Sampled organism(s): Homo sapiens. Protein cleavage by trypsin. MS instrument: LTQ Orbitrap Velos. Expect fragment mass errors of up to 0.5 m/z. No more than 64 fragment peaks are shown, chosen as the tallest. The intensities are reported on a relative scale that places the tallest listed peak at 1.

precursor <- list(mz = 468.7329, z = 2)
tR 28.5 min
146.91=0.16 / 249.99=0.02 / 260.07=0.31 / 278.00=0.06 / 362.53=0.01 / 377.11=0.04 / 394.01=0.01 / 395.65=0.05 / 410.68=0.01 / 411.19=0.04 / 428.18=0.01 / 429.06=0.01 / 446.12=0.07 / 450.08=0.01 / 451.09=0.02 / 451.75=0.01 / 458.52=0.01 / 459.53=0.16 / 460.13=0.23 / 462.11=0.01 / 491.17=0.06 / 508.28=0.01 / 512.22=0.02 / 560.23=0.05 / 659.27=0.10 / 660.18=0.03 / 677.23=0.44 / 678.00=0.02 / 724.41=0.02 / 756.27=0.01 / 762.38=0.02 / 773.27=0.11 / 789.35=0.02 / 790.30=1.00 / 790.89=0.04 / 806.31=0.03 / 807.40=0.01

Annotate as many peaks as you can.
146.91 y1 +Q, 260.07 y2 +L, 677.23 b5, 790.30 b6 +L, 395.65 b6²⁺, 659.27 b5-H2O, 762.38 a6, 773.27 y6 or b6-NH3, 459.53 parent-H2O²⁺

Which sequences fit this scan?
YTHQFLQ 85%

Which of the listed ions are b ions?
b5 and b6.

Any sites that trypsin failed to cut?
Zero missed sites.

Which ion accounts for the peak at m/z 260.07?
At m/z 260.07 the ion is y2, which denotes the last 2 residues (LQ), charge 1+.

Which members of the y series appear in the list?
y1 and y2.